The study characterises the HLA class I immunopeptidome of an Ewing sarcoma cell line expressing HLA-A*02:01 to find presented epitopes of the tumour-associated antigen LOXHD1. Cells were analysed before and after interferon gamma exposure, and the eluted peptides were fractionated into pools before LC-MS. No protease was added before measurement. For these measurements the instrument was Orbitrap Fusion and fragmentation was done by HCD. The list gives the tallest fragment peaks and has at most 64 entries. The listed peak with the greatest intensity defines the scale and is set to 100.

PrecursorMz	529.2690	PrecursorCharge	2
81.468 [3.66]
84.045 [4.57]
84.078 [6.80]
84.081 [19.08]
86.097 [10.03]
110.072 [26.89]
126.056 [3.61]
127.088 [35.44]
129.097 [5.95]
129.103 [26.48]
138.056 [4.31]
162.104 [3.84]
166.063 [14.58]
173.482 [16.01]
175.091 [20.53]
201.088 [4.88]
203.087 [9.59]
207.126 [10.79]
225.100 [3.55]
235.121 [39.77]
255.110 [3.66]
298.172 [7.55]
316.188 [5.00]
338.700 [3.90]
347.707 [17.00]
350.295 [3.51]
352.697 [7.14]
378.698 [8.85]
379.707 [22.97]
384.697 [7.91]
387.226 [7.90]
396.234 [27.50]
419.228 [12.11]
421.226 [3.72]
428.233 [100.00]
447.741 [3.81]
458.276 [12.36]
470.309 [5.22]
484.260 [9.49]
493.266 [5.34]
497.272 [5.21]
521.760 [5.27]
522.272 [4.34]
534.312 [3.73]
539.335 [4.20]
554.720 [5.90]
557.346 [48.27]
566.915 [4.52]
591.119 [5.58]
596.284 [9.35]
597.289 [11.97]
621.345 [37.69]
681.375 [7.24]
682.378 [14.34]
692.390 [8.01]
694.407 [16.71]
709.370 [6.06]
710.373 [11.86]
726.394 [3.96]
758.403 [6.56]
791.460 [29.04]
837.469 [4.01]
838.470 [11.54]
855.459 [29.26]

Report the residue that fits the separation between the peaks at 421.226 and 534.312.
A residue mass of 113.084, that of leucine or isoleucine (L/I), matches the observed gap of 113.086.

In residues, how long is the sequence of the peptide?
Residues: 9.

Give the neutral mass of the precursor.
Taking the proton mass 1.00728 off the m/z and then multiplying by 2 gives 1056.523 Da.

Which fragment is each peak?
86.097: imm L/I
110.072: imm H
175.091: a2
203.087: b2
347.707: y6-CH4SO 2+
379.707: y6 2+
396.234: y7-CH4SO 2+
419.228: y7-H2O 2+
421.226: y3
428.233: y7 2+
497.272: precursor-CH4SO 2+
534.312: y4
557.346: y5-CH4SO
621.345: y5
694.407: y6-CH4SO
758.403: y6
791.460: y7-CH4SO
855.459: y7

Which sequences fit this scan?
AMPHSIM(+15.99)RV (confidence 0.99)

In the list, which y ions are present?
y3, y4, y5, y6 and y7.

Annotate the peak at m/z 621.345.
m/z 621.345, ion y5, the last 5 residues (SIMRV), charge 1+.